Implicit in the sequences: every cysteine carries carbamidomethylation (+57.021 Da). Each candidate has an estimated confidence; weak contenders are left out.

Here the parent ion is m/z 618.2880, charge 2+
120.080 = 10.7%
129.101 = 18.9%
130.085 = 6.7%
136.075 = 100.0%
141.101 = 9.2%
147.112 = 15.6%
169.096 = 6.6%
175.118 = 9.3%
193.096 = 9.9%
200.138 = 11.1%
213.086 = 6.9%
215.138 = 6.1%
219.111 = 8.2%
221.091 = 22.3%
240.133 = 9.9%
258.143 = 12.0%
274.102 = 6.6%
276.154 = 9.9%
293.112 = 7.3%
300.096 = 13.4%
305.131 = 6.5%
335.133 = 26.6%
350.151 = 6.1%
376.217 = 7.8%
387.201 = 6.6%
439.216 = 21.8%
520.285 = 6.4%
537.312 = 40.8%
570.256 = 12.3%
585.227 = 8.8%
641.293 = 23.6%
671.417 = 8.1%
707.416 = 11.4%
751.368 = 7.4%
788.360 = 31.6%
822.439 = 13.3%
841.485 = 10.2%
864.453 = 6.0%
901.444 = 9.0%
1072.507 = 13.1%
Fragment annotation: 120.080: imm. F; 129.101: y1-H2O; 130.085: y1-NH3; 136.075: imm. Y; 147.112: y1; 193.096: a2; 219.111: internal FA; 221.091: b2; 258.143: y2-H2O; 276.154: y2; 293.112: internal YE; 335.133: b3; 350.151: internal FAM; 439.216: y3; 570.256: y4; 641.293: y5; 788.360: y6; 901.444: y7; 1072.507: y9
Candidates:
#1 YGNLFAMYEK, very strong
Elemental formula: C58H82N12O16S | Precursor error: -6.3 ppm | Intensity explained: 63% | Bonds covered: 9 of 9 | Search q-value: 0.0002 | Taxon: Flavobacterium johnsoniae | Neutral mass: 1234.561 Da | Residues whose order the peaks leave open: none

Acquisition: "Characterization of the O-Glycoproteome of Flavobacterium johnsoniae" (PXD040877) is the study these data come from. Organism: Flavobacterium johnsoniae UW101. The study characterises the O-glycoproteome of the gliding Bacteroidota bacterium Flavobacterium johnsoniae, identifying glycosylation sites and the major glycan structure. Cells were fractionated into membrane (cell envelope), soluble and culture fluid fractions. Each fraction was separated by SDS-PAGE into 12 bands and analysed. Conditions of this sample: strain: UW101; material: soluble fraction; extract: SDS-PAGE gel bands, trypsin digest. Digestion protease: trypsin. The instrument was Orbitrap Fusion Lumos.